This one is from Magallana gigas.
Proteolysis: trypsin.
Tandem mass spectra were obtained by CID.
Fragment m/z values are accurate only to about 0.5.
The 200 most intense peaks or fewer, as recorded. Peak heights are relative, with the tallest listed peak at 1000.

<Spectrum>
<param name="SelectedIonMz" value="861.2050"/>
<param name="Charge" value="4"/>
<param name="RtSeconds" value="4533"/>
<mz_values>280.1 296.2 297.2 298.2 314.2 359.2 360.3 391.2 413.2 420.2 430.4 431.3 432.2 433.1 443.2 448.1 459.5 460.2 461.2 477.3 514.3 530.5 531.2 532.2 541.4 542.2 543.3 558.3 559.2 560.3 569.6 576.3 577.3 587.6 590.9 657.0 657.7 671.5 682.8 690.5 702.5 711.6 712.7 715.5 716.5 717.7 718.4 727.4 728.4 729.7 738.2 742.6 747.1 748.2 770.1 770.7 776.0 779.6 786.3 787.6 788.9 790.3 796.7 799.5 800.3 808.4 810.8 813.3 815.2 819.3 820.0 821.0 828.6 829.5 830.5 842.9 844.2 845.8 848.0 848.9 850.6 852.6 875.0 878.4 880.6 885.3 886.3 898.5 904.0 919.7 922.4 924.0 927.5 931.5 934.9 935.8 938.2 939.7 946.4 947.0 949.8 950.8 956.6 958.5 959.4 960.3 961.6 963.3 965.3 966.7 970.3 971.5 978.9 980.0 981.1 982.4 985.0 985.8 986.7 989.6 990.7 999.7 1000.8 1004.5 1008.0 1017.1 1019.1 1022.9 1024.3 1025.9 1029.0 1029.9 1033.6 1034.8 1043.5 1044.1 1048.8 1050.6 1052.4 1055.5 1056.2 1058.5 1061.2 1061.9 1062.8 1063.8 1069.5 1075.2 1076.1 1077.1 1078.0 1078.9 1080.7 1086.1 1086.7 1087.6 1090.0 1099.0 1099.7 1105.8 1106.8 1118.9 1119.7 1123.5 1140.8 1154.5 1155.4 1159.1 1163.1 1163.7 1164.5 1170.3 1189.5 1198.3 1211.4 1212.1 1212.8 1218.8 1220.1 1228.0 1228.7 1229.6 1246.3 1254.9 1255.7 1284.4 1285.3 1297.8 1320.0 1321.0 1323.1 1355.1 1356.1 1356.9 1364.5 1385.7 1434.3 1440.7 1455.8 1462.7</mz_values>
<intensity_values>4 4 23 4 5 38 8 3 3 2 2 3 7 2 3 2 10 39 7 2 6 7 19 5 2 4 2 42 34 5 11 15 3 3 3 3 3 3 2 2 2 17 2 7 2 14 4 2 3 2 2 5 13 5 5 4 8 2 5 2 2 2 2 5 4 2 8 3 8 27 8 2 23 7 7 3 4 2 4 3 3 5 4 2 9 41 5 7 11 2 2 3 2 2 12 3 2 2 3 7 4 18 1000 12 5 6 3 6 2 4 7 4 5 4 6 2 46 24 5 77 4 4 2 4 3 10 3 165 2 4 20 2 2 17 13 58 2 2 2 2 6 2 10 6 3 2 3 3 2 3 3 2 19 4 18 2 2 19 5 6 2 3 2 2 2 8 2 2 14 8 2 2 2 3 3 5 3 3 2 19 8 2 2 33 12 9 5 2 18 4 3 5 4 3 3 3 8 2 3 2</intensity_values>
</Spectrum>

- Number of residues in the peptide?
  The peptide is 31 residues long.

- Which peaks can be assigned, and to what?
  - y_3, 359.2
- y_18²⁺, 985.0
- y_26³⁺, 956.6
- y_27³⁺, 989.6
- b_3-NH3, 297.2
- b_4-NH3, 460.2
- b_5-H2O, 558.3
- b_28-H2O³⁺ or b_28-NH3³⁺, 1022.9
- y_3 M+1, 360.3
- b_4-NH3 M+1, 461.2

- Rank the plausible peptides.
  QGQYVPMAIEEQVTVIYAGVKGHLDKIDPSR (prob. 0.99)

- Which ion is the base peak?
  The annotation at m/z 956.6 is y_26³⁺, which stands for the last 26 residues (PMAIEEQVTVIYAGVKGHLDKIDPSR), charge 3+.

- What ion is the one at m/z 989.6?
  m/z 989.6 is identified as y_27³⁺, representing the last 27 residues (VPMAIEEQVTVIYAGVKGHLDKIDPSR), charge 3+.